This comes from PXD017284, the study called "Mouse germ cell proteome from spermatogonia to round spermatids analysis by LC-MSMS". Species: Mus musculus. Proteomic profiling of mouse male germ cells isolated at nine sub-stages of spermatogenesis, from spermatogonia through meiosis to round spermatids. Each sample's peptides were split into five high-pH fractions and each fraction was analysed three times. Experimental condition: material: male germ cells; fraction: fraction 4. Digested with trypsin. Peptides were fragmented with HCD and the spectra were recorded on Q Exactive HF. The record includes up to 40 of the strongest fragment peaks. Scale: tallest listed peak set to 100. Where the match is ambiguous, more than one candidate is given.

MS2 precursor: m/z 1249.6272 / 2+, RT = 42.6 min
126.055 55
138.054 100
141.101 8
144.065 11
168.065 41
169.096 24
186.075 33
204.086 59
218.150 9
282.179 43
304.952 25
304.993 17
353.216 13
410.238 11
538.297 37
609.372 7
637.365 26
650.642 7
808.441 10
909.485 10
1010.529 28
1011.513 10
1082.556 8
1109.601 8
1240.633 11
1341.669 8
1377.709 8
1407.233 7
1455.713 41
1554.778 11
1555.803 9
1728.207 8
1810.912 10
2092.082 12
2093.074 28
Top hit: APLAGQVNTMVTTSTTTTVAK and O-linked sugar of composition HexNAc2 (+406.159 Da), position not fixed by the fragments
Estimated probability: 0.90
Lower-ranked matches: none found
Marked peaks: 218.150 -> y2, 808.441 -> y8, 909.485 -> y9, 1010.529 -> y10, 1109.601 -> y11, 1240.633 -> y12, 1341.669 -> y13, 1455.713 -> y14, 1554.778 -> y15, 1810.912 -> y18, 169.096 -> b2, 282.179 -> b3, 353.216 -> b4, 410.238 -> b5, 538.297 -> b6, 637.365 -> b7, 1082.556 -> b11, 141.101 -> a2, 609.372 -> a7, 138.054 -> ox HexNAc fragment, 144.065 -> ox HexNAc fragment, 168.065 -> ox HexNAc-2H2O, 186.075 -> ox HexNAc-H2O, 204.086 -> ox HexNAc, 2092.082 -> Y0, 2093.074 -> Y0+i